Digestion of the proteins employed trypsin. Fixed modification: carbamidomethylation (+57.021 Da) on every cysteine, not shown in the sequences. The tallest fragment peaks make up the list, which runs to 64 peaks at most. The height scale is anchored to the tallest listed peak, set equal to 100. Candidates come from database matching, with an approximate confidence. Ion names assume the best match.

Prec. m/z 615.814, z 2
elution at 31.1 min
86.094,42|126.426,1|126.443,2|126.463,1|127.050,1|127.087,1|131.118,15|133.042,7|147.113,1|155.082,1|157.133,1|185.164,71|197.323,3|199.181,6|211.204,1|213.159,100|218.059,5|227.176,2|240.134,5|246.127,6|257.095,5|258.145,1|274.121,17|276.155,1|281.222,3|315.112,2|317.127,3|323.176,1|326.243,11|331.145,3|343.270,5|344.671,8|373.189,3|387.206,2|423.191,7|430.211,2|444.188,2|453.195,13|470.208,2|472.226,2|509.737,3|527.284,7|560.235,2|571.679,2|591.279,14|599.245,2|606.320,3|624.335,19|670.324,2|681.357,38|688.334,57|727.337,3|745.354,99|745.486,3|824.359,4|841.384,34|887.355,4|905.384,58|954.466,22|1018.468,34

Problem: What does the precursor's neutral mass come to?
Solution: That works out to 1229.613 Da: (m/z − 1.00728) × 2.

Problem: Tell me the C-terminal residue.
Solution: Residue: lysine (K).

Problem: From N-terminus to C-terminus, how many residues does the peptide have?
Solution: Length: 11 residues.

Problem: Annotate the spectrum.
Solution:
m/z 86.094: imm(L/I)
m/z 127.087: GP-CO internal
m/z 133.042: imm(C(cam))
m/z 147.113: y1
m/z 155.082: GP internal
m/z 185.164: a2
m/z 199.181: LL-CO internal
m/z 213.159: b2
m/z 218.059: CG internal
m/z 227.176: LL internal
m/z 246.127: LC-CO internal
m/z 258.145: y2-H2O
m/z 274.121: LC internal
m/z 276.155: y2
m/z 315.112: CGP internal
m/z 326.243: b3
m/z 331.145: LCG internal
m/z 344.671: y6^2
m/z 387.206: LLC internal
m/z 423.191: y3
m/z 444.188: y8-H2O^2
m/z 453.195: y8^2
m/z 509.737: y9^2
m/z 527.284: y5-CH4SO
m/z 591.279: y5
m/z 624.335: y6-CH4SO
m/z 670.324: y6-H2O
m/z 681.357: y7-CH4SO
m/z 688.334: y6
m/z 727.337: y7-H2O
m/z 745.354: y7
m/z 841.384: y8-CH4SO
m/z 905.384: y8
m/z 954.466: y9-CH4SO
m/z 1018.468: y9

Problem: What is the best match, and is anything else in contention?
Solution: VLLCGPPAM(+15.99)EK
Probability correct: 99%
Alternatives: none

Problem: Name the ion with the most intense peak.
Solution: m/z 213.159, ion b2, the first 2 residues (VL), charge 1+.

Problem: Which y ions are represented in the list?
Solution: y1, y2, y3, y5, y6, y7, y8 and y9.